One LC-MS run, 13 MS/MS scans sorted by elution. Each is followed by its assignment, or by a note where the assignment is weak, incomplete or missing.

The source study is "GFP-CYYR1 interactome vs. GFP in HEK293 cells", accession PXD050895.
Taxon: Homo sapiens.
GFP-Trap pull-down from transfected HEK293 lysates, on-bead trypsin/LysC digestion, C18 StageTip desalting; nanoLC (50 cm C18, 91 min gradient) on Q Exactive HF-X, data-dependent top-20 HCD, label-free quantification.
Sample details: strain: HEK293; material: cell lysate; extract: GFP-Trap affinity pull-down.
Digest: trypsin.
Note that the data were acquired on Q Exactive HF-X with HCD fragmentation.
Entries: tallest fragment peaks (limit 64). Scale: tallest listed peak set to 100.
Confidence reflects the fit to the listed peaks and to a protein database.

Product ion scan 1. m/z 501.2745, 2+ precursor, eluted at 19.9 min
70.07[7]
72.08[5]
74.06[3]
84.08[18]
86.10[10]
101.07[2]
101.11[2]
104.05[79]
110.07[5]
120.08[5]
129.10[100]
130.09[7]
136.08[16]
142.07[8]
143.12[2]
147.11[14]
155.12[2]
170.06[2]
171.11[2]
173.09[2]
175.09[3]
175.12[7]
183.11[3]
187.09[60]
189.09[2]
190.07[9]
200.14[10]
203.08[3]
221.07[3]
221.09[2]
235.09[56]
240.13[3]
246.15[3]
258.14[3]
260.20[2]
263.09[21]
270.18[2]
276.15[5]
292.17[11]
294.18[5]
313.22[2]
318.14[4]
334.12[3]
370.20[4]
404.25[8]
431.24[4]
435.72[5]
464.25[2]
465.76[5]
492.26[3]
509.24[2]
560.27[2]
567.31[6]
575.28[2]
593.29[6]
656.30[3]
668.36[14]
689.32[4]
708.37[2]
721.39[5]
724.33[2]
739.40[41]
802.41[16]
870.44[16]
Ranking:
- KALNAEEAR - 80%
- none of these - 20%
Fragment ions: 84.08 is immonium K-NH3, 802.41 is y7, 200.14 is b2, 86.10 is immonium L/I, 175.12 is y1, 689.32 is y6, 492.26 is precursor-H2O(2+), 246.15 is y2, 183.11 is b2-NH3, 313.22 is b3, 101.11 is a1, 575.28 is y5
Probable co-eluting peptide: MMATYKEK/2 at m/z 501.24, with 147.11 is y1, 263.09 is b2, 276.15 is y2, 334.12 is b3, 404.25 is y3, 567.31 is y4, 668.36 is y5, 739.40 is y6, 870.44 is y7

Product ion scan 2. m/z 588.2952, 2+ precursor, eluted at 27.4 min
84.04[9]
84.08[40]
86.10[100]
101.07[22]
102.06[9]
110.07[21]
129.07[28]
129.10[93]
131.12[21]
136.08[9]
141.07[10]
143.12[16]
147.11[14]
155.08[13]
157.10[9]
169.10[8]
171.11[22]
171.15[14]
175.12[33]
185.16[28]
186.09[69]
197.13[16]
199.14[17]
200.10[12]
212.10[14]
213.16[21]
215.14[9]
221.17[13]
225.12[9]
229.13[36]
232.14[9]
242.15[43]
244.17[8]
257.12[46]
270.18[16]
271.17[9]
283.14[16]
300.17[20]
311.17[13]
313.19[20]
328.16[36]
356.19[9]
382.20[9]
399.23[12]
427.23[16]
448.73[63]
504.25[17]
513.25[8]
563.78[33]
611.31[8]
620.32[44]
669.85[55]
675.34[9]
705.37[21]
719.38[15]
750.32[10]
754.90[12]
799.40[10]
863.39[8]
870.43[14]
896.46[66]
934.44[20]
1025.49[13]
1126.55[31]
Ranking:
- LQALQQM(ox)DGR - 99%
Calculated monoisotopic mass: 1174.5765 Da | Explained intensity: 19% | Protein's organism: Homo sapiens | Order taken from the database: L1-Q2, Q5-D8
Fragment ions: 86.10 is immonium L/I, 242.15 is b2, 175.12 is y1, 101.07 is immonium Q, 313.19 is b3, 934.44 is y8, 750.32 is y6, 232.14 is y2, 225.12 is b2-NH3, 84.04 is immonium Q-NH3, 863.39 is y7
Probable co-eluting peptide: AGGAAVVITEPEHTKER/3 at m/z 588.98, with 129.07 is b2, 186.09 is b3, 257.12 is b4, 328.16 is b5, 896.46 is y7, 1126.55 is y9

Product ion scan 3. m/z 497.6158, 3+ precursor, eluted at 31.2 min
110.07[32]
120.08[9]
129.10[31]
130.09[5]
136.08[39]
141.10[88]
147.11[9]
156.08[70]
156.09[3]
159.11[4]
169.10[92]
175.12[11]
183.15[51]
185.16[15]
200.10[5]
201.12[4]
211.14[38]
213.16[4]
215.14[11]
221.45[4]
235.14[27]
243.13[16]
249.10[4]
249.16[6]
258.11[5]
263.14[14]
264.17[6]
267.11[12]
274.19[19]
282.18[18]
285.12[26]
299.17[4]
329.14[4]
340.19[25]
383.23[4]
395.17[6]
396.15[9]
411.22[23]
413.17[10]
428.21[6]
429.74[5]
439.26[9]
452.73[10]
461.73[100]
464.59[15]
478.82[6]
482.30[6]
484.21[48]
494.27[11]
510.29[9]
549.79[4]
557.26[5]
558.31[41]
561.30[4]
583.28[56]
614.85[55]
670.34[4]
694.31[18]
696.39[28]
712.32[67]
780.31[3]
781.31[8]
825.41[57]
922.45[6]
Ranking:
- VYIKEGERLEVR - 99%
Calculated monoisotopic mass: 1489.8253 Da | Explained intensity: 20% | Protein's organism: Homo sapiens | Order taken from the database: G6-E10
Fragment ions: 614.85 is y10(2+), 558.31 is y9(2+), 136.08 is immonium Y, 696.39 is y11(2+), 235.14 is a2, 274.19 is y2, 464.59 is y11(3+), 263.14 is b2, 494.27 is y8(2+), 175.12 is y1, 429.74 is y7(2+), 549.79 is y9-NH3(2+)

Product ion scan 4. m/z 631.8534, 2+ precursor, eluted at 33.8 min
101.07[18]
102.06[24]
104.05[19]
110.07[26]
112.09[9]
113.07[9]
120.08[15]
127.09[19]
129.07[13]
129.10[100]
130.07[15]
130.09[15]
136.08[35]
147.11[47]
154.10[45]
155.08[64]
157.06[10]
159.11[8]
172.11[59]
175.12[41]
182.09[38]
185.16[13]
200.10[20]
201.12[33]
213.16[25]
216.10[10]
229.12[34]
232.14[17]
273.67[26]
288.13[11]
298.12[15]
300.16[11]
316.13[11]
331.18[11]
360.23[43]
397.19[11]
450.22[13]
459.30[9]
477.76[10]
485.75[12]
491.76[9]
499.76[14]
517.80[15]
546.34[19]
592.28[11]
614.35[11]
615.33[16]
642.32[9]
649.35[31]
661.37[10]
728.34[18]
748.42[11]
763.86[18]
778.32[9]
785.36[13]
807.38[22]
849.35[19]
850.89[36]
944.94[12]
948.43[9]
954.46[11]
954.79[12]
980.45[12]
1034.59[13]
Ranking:
- VEASKVPEYIK - 99%
Calculated monoisotopic mass: 1261.6918 Da | Explained intensity: 29% | Protein's organism: Homo sapiens | Order taken from the database: V1-E2, S4-K5, P7-I10
Fragment ions: 129.10 is y1-H2O, 147.11 is y1, 136.08 is immonium Y, 229.12 is b2, 201.12 is a2, 649.35 is y5, 102.06 is immonium E, 517.80 is y9(2+), 130.09 is y1-NH3, 1034.59 is y9, 614.35 is b6, 748.42 is y6, 300.16 is b3

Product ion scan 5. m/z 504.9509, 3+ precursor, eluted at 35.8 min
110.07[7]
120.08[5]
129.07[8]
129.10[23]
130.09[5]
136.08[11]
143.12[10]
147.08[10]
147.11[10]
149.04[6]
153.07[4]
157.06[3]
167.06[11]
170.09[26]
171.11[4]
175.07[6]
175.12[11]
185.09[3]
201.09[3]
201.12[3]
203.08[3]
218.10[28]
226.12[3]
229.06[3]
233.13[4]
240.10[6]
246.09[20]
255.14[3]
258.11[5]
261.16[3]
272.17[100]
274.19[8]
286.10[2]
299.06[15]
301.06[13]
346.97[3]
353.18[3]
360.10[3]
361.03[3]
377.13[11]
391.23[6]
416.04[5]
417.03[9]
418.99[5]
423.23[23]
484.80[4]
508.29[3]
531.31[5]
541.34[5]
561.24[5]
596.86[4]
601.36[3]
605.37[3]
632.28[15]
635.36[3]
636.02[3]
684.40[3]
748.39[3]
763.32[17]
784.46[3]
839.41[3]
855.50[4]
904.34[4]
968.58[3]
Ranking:
- SSEQILATLKGHTK - 90%
Calculated monoisotopic mass: 1511.8308 Da | Explained intensity: 17% | Protein's organism: Homo sapiens | Order taken from the database: T8-T13
Fragment ions: 129.10 is y1-H2O, 147.08 is a2, 147.11 is y1, 110.07 is immonium H, 175.07 is b2, 130.09 is y1-NH3, 541.34 is y10(2+), 484.80 is y9(2+), 855.50 is y8, 596.86 is y11-NH3(2+), 157.06 is b2-H2O, 605.37 is y11(2+), 968.58 is y9, 784.46 is y7, 286.10 is b3-H2O
Probable co-eluting peptide: NMMAACDPR/2 at m/z 504.71, with 175.12 is y1, 246.09 is b2, 272.17 is y2, 377.13 is b3, 561.24 is y5, 632.28 is y6, 763.32 is y7

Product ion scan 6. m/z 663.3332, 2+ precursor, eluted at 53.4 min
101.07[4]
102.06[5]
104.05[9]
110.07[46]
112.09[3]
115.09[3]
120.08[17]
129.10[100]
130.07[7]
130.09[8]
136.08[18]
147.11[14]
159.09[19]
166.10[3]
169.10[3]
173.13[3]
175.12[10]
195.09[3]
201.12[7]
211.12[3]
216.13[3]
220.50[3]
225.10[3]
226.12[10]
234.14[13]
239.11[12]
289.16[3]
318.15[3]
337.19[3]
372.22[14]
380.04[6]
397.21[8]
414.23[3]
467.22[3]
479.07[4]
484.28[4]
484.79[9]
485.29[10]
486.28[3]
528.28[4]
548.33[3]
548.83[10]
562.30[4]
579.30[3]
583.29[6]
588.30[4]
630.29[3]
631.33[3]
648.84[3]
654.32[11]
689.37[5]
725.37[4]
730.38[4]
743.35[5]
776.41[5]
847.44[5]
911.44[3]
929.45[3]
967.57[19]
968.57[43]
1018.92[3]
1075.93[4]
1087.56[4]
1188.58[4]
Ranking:
- HTLDYIWYSK - 90%
Calculated monoisotopic mass: 1324.6452 Da | Explained intensity: 51% | Protein's organism: Homo sapiens | Order taken from the database: L3-D4
Fragment ions: 129.10 is y1-H2O, 110.07 is immonium H, 159.09 is immonium W, 136.08 is immonium Y, 147.11 is y1, 234.14 is y2, 239.11 is b2, 654.32 is precursor-H2O(2+), 130.09 is y1-NH3, 397.21 is y3, 583.29 is y4, 1087.56 is y8, 1188.58 is y9, 725.37 is b6-H2O, 929.45 is b7, 630.29 is b5, 911.44 is b7-H2O, 467.22 is b4, 216.13 is y2-H2O, 211.12 is a2

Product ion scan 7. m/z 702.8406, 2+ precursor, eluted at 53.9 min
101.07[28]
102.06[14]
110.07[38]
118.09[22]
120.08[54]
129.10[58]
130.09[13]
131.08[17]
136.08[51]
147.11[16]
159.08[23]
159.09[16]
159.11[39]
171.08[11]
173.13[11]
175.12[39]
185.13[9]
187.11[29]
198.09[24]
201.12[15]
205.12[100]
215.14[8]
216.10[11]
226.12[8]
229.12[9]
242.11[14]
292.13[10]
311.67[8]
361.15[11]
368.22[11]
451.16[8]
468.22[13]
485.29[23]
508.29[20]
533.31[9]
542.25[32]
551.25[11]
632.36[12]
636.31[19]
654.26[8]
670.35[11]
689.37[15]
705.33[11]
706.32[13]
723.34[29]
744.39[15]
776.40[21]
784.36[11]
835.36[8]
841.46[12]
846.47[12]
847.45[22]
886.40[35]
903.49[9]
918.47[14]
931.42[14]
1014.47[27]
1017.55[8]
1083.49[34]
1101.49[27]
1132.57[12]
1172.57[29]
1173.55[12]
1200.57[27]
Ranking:
- (pyro)-QAERPASYQSVSV - 99%
Calculated monoisotopic mass: 1403.6681 Da | Explained intensity: 41% | Protein's organism: Homo sapiens | Order taken from the database: Q1-R4, P5-A6
Fragment ions: 205.12 is y2, 136.08 is immonium Y, 886.40 is b8, 1083.49 is b10-H2O, 542.25 is b10-H2O(2+), 187.11 is y2-H2O, 723.34 is b7, 1172.57 is a11, 101.07 is immonium Q, 1101.49 is b10, 1200.57 is b11, 1014.47 is b9, 118.09 is y1, 636.31 is b6, 102.06 is immonium E, 468.22 is b4, 705.33 is b7-H2O, 551.25 is b10(2+)

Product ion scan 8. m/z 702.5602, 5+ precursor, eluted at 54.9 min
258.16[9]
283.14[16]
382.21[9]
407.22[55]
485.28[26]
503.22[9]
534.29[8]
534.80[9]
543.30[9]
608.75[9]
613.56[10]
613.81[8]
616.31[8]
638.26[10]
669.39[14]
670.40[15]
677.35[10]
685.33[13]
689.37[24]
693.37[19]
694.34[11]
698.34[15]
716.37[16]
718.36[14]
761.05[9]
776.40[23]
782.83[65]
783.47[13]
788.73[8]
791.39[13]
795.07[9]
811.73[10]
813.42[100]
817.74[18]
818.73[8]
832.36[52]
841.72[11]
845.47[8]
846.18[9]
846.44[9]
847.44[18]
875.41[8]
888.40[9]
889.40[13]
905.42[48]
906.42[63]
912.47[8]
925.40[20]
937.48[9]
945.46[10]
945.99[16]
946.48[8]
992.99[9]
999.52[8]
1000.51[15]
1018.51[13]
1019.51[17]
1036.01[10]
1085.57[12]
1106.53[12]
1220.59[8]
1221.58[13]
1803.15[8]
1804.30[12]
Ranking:
- GAPANVSSSDLTGRQEVSRIPASQTSVPFDHLGK - 60%
- none of these - 40%
Fragment ions: 813.42 is y7, 407.22 is y7(2+), 283.14 is PAN internal, 716.37 is y6, 1000.51 is y28(3+), 685.33 is y13-NH3(2+), 382.21 is PANV internal, 761.05 is b23(3+), 999.52 is y9

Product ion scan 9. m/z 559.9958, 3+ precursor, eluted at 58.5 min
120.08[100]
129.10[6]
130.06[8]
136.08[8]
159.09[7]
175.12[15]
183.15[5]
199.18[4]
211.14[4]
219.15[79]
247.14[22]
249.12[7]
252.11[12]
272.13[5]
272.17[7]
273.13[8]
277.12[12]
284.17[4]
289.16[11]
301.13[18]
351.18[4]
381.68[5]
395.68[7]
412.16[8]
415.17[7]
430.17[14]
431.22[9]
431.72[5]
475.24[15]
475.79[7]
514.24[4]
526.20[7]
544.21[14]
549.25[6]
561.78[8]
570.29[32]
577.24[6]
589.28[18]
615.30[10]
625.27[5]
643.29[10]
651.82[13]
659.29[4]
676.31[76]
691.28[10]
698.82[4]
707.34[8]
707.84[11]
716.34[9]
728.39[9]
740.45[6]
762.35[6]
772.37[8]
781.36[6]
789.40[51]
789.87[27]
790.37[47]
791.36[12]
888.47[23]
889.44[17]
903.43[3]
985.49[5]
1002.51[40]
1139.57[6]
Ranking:
- KEAAASGLPLMVIIHK - 90%
Calculated monoisotopic mass: 1676.9647 Da | Explained intensity: 5% | Protein's organism: Homo sapiens | Order taken from the database: K1-G7, P9-L10, M11-I14, H15-K16
Fragment ions: 615.30 is b7, 728.39 is b8, 475.79 is y8(2+), 129.10 is y1-H2O, 740.45 is y6, 284.17 is y2

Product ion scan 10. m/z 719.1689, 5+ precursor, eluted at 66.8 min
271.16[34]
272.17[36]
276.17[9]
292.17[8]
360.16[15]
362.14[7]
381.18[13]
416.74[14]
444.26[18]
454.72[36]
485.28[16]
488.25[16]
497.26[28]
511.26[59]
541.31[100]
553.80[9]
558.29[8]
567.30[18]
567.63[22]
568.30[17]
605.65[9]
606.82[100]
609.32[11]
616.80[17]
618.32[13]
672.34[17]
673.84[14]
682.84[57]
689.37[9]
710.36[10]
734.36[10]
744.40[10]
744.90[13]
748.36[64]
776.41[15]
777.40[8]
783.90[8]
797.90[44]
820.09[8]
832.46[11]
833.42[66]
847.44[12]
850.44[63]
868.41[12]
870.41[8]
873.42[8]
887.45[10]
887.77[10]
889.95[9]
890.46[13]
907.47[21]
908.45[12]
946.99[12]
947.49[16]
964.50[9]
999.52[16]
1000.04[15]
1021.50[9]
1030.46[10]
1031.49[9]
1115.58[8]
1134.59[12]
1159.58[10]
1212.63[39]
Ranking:
- LEEERHNLITEMVALNPDFKPPADYKPPATR - 99%
Calculated monoisotopic mass: 3590.8192 Da | Explained intensity: 75% | Protein's organism: Homo sapiens | Order taken from the database: L1-N7, P17-D18, F19-K20, P22-A23, Y25-K26, P28-A29, T30-R31
Fragment ions: 606.82 is y11(2+), 541.31 is y5, 833.42 is b14(2+), 748.36 is b12(2+), 850.44 is y15(2+), 511.26 is b8(2+), 682.84 is b11(2+), 797.90 is b13(2+), 1212.63 is y11, 454.72 is b7(2+), 271.16 is y5(2+), 567.63 is y15(3+) M+1, 907.47 is y16(2+), 444.26 is y4, 567.30 is y15(3+), 947.49 is y8, 488.25 is PDFK internal, 999.52 is y18(2+), 360.16 is EMV internal, 673.84 is b11-H2O(2+), 416.74 is y7(2+), 890.46 is b15(2+) M+1, 618.32 is b10(2+), 381.18 is PPAD internal, 744.90 is y13(2+) M+1, 946.99 is b16(2+), 1134.59 is b9, 832.46 is y7, 609.32 is b10-H2O(2+), 744.40 is y13(2+), 276.17 is y2, 1021.50 is b8, 889.95 is b15(2+), 292.17 is YK internal, 1115.58 is y10, 558.29 is y10(2+), 820.09 is y22(3+), 362.14 is TEM internal

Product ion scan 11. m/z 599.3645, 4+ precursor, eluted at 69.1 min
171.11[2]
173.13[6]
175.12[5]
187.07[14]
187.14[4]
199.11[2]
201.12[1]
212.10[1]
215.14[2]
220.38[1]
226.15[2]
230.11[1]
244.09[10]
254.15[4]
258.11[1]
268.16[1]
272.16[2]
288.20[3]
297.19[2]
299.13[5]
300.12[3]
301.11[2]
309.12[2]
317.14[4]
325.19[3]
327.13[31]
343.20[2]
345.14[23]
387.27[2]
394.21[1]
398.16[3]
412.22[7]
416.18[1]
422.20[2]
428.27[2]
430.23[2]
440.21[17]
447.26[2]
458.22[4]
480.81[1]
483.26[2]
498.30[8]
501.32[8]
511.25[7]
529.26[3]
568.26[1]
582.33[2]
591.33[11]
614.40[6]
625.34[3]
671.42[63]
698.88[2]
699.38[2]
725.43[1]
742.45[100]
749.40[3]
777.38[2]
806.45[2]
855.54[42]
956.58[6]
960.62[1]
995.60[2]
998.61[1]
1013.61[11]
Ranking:
- SLPTPAVLLSPTKEPPPLLAKPK - 60%
- none of these - 40%
Fragment ions: 173.13 is a2, 226.15 is y2-H2O, 806.45 is b16-NH3(2+), 960.62 is y9, 201.12 is b2, 480.81 is y9(2+), 998.61 is y19(2+)

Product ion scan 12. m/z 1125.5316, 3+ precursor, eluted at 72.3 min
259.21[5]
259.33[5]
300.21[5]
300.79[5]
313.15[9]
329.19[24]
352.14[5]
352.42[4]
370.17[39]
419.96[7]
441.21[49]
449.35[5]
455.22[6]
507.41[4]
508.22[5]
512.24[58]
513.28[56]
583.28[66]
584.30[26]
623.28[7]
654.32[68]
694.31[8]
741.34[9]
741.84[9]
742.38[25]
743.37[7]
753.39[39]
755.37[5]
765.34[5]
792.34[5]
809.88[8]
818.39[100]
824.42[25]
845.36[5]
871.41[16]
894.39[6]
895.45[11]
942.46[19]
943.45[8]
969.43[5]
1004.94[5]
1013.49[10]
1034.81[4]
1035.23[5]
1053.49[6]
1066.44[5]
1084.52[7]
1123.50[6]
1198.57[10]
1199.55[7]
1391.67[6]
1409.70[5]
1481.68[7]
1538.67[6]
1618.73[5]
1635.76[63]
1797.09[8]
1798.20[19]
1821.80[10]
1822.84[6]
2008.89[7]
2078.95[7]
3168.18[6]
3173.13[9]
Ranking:
- (ac)-AAQGAAAAVAAGTSGVAGEGEPGPGENAAAEGTAPSPGR - 99%
Calculated monoisotopic mass: 3373.5771 Da | Explained intensity: 75% | Protein's organism: Homo sapiens | Order taken from the database: A1-Q3, G12-V16, A17-E19, G20-E21, P22-G23, P24-E26, G32-A34, P35-S36, P37-R39
Fragment ions: 818.39 is y18(2+), 654.32 is b8, 583.28 is b7, 1635.76 is y18, 512.24 is b6, 513.28 is y5, 441.21 is b5, 753.39 is b9, 370.17 is b4, 742.38 is y8, 824.42 is b10, 329.19 is y3, 942.46 is y10, 871.41 is y9, 895.45 is b11, 1198.57 is y13, 1013.49 is y11, 1821.80 is y20, 313.15 is b3, 741.34 is y16(2+), 741.84 is y16(2+) M+1, 809.88 is y18-NH3(2+), 1084.52 is y12, 1481.68 is y16, 2078.95 is y23, 1618.73 is y18-NH3

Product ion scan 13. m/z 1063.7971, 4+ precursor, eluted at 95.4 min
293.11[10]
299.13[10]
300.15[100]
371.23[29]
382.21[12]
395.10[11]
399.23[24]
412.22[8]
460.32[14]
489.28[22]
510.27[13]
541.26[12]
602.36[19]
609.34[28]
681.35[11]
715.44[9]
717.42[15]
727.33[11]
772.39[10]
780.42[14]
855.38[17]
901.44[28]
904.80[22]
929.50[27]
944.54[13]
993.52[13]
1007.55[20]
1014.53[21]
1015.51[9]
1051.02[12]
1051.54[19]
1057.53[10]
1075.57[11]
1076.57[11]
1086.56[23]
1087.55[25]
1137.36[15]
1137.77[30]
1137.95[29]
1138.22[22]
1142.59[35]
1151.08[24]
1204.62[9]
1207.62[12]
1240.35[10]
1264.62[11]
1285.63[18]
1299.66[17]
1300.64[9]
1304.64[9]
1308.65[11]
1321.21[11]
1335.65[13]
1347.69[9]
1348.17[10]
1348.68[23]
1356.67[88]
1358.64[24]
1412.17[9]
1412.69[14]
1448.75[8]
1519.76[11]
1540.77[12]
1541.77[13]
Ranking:
- AIDVPGQVQVYELQPSNLEADQPLQAIMEMGAVAADKGKK - 99%
Calculated monoisotopic mass: 4251.1555 Da | Explained intensity: 63% | Protein's organism: Homo sapiens | Order taken from the database: A1-D3, P5-Q7, Q9-V10, L13-Q14, P15-S16, P23-Q25, G31-V33, A34-D36, K37-K40
Fragment ions: 300.15 is b3, 1356.67 is y26(2+), 1142.59 is y22-NH3(2+), 371.23 is a4, 609.34 is PGQVQV internal, 929.50 is y18(2+), 1151.08 is y22(2+), 399.23 is b4, 1086.56 is y21(2+), 1348.68 is y26-NH3(2+) M+1, 904.80 is y26(3+), 1007.55 is b10, 1299.66 is b12, 717.42 is y7, 460.32 is y4, 780.42 is b8, 510.27 is PGQVQ internal, 944.54 is y10, 1541.77 is y29(2+), 993.52 is y19(2+), 1335.65 is y13, 1051.02 is y20(2+), 1540.77 is b14, 1207.62 is y23(2+), 382.21 is VPGQ internal, 1264.62 is y24(2+), 681.35 is b7, 1519.76 is y15, 1076.57 is y11 M+1, 1075.57 is y11, 1348.17 is y26-NH3(2+), 293.11 is YE internal, 299.13 is PSN internal, 1347.69 is y26-H2O(2+), 1204.62 is y12, 1448.75 is y14, 412.22 is PSNL internal